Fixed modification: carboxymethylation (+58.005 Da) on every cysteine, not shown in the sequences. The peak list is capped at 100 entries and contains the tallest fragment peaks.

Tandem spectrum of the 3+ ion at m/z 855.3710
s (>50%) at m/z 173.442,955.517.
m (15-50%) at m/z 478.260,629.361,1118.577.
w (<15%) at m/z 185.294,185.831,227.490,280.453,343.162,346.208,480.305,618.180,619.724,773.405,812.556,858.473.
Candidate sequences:
1) VFCNM[+15.9949]ETGETCVYPTQPSVAQK | about even, 60%
Peaks accounted for:
346.208 → y3 +AQK
629.361 → y6 +PSV
858.473 → y8 +TQ
955.517 → y9 +P
478.260 → y9^2+
1118.577 → y10 +Y

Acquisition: Material from Homo sapiens was analysed. The proteins had been digested by trypsin. The mass spectrometer used for acquisition was Orbitrap Fusion.